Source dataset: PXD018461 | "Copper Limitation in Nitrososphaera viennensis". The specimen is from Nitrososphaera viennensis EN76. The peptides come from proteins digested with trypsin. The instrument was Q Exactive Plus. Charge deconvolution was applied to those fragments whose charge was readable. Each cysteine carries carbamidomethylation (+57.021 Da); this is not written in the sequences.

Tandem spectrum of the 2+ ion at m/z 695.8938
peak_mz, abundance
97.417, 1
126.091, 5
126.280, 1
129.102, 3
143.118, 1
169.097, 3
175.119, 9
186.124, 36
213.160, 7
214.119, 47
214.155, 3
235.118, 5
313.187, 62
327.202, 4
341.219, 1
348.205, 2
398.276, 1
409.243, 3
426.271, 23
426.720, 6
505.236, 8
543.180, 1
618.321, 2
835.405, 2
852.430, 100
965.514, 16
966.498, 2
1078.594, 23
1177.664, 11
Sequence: NVVLLPHIGSADR (99%)
PTMs: none; Chemical formula: C61H103N19O18; Share of listed intensity explained: 93%; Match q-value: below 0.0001; Organism: Nitrososphaera viennensis
Interpreted peaks: 175.119 y1 | 186.124 a2 | 213.160 int VL | 214.119 b2 | 235.118 int PH | 313.187 b3 | 348.205 int LPH | 398.276 a4 | 409.243 b4-NH3 | 426.271 b4 | 426.720 y8 2+ | 505.236 y5 | 618.321 y6 | 835.405 y8-NH3 | 852.430 y8 | 965.514 y9 | 1078.594 y10 | 1177.664 y11